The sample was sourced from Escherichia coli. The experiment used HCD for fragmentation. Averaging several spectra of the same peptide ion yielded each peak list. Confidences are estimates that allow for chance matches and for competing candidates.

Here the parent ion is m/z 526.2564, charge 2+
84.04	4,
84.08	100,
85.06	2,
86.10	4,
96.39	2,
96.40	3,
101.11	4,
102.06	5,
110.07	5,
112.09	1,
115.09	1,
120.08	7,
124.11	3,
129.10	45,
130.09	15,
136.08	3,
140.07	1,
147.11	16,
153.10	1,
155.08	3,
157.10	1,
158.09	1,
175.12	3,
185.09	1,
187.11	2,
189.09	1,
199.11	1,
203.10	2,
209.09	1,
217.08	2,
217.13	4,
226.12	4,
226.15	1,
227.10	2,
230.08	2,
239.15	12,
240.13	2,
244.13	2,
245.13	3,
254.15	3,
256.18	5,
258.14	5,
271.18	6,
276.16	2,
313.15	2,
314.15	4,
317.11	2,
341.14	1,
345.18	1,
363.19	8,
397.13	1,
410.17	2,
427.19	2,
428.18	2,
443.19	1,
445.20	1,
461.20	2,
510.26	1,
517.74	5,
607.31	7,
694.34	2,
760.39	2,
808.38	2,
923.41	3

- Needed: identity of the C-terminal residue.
  Lysine [K].

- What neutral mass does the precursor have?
  From (m/z − 1.00728) × 2 we get 1050.498 Da.

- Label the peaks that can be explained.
  - 147.11: y1
- 276.16: y2
- 363.19: y3
- 510.26: y4
- 607.31: y5
- 694.34: y6
- 808.38: y7
- 923.41: y8
- 244.13: b2
- 445.20: b4
- 129.10: y1-H2O
- 130.09: y1-NH3
- 258.14: y2-H2O
- 345.18: y3-H2O
- 226.12: b2-H2O
- 227.10: b2-NH3
- 341.14: b3-NH3
- 427.19: b4-H2O
- 428.18: b4-NH3
- 101.11: a1
- 517.74: parent-NH3^2
- 317.11: int(DNS)
- 461.20: int(PFSE)
- 84.04: imm E-H2O
- 84.08: imm K-NH3
- 102.06: imm E
- 120.08: imm F

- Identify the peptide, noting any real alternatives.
  KDNSPFSEK (high, 99%)

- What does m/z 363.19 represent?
  The peak at m/z 363.19 is y3: the last 3 residues (SEK), charge 1+.

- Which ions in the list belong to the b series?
  b2 and b4.

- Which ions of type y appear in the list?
  y1, y2, y3, y4, y5, y6, y7 and y8.